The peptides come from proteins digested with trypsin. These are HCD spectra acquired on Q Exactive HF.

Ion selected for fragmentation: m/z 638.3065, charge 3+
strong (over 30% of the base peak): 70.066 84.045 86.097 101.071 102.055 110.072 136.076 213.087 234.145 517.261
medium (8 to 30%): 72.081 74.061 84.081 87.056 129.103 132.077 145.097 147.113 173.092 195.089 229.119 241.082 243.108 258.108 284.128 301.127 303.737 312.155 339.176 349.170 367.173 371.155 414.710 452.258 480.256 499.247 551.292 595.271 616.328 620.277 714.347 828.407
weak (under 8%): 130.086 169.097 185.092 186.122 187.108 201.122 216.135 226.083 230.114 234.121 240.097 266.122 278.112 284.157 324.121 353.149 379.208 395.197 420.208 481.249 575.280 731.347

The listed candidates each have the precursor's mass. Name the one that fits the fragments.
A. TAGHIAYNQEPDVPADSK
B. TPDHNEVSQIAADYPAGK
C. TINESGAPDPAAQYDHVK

A = TAGHIAYNQEPDVPADSK.

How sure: 0.99
Fragment assignments:
147.113	y1
74.061	y1^2
234.145	y2
349.170	y3
420.208	y4
517.261	y5
616.328	y6
731.347	y7
173.092	b2
230.114	b3
367.173	b4
480.256	b5
551.292	b6
714.347	b7
828.407	b8
414.710	b8^2
129.103	y1-18
130.086	y1-17
216.135	y2-18
499.247	y5-18
145.097	a2
339.176	a4
452.258	a5
169.097	internal PA
185.092	internal PD-28
195.089	internal GH
213.087	internal PD
240.097	internal QE-18
243.108	internal NQ
258.108	internal QE
278.112	internal YN
312.155	internal PDV
371.155	internal PADS
379.208	internal AGHI
595.271	internal PDVPAD
70.066	imm. P
72.081	imm. V
84.045	imm. E-18
84.081	imm. K-17
86.097	imm. L/I
87.056	imm. N
101.071	imm. Q
102.055	imm. E
110.072	imm. H
136.076	imm. Y